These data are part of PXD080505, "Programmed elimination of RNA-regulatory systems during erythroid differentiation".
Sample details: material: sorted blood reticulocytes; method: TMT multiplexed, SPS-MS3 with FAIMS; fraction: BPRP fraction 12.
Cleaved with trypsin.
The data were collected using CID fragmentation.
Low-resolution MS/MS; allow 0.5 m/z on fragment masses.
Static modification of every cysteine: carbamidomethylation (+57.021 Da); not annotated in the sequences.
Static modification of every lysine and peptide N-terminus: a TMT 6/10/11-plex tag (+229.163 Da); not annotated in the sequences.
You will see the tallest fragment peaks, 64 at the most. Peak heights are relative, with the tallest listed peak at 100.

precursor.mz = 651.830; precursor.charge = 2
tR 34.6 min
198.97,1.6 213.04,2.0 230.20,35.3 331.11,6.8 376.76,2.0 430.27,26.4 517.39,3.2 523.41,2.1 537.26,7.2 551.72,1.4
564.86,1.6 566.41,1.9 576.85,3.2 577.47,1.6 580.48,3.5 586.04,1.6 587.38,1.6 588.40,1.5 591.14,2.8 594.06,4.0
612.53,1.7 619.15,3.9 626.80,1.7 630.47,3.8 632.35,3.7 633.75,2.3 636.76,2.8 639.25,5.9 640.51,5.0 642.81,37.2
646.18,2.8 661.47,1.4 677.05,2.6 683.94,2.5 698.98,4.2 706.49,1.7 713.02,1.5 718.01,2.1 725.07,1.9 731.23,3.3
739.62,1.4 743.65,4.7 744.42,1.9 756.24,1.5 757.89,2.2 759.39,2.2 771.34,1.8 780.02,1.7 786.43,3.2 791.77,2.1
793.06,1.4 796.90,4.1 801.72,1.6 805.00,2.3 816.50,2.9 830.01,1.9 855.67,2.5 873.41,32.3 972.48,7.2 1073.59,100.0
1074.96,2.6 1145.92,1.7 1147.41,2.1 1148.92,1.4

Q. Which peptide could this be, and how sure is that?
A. TVPGSDWTPN (firm)

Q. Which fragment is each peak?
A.
230.20 → y2 +PN
517.39 → y4 +WT
632.35 → y5 +D
873.41 → y8 +PGS
430.27 → b2 +TV
786.43 → b6
1073.59 → b8 +WT
759.39 → y7-NH3
642.81 → p-H2O²⁺

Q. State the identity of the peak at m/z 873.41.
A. m/z 873.41 is y8: the last 8 residues (PGSDWTPN), charge 1+.

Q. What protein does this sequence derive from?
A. Methionine--tRNA ligase, cytoplasmic (Mars1, Q68FL6, Mus musculus), residues 470 to 479.

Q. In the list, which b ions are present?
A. b2, b6 and b8.

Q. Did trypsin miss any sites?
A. Zero.